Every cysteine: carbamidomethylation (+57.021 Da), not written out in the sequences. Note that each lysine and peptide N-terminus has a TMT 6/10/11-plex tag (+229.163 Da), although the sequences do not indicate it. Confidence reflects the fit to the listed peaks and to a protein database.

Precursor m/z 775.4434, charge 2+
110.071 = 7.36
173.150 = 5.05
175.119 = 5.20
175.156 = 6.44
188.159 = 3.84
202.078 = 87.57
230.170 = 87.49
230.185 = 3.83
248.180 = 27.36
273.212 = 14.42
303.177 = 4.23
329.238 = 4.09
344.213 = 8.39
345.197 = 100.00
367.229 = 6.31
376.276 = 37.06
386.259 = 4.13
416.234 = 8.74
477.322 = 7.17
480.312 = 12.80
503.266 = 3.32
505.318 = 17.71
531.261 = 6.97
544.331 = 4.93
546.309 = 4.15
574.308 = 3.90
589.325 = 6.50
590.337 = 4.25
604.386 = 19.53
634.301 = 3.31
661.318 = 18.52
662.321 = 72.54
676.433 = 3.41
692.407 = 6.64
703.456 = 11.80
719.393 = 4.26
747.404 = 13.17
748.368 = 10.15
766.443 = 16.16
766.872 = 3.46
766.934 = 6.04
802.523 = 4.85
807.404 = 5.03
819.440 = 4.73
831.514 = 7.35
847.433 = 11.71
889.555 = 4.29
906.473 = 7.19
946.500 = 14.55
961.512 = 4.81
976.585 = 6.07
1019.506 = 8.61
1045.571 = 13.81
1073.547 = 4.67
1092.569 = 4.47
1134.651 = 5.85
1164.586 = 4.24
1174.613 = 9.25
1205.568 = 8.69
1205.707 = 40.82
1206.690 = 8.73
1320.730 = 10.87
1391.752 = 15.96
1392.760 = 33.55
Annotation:
376.276	y1 +K
505.318	y2 +E
604.386	y3 +V
703.456	y4 +V
802.523	y5 +V
889.555	y6 +S
976.585	y7 +S
1134.651	y9 +SA
345.197	b1 +N[Deamidated]
416.234	b2 +A
503.266	b3 +S
574.308	b4 +A
748.368	b6 +SS
847.433	b7 +V
946.500	b8 +V
1045.571	b9 +V
1174.613	b10 +E
546.309	a4
819.440	a7
766.443	prec-H2O^2
766.934	prec-NH3^2
230.170	whole tag
Proposed sequence: N[Deamidated]ASASSVVVEK - almost certain, 98%
Modified residues: deamidation on N1
Molecular formula: C61[13C]8H118N14[15N]2O23
Calculated monoisotopic mass: 1548.8765 Da
Precursor mass error: -2.7 ppm
Backbone bonds with an ion: 10 of 10
Source protein: Phenylalanine--tRNA ligase alpha subunit (pheS, A0A411DQ78)
Position in protein: 75-85
Stretches of unproven order: none

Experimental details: Sample: Chryseobacterium sp. P567. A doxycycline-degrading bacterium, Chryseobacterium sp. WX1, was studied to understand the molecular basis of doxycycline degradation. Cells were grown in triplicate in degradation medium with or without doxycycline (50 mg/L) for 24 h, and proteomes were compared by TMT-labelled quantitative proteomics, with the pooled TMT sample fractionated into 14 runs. Recorded for this sample: strain: WX1; material: cells; time: 24 h; medium: doxycycline degradation medium. Digestion: trypsin. Acquisition: HCD on Orbitrap Exploris 480.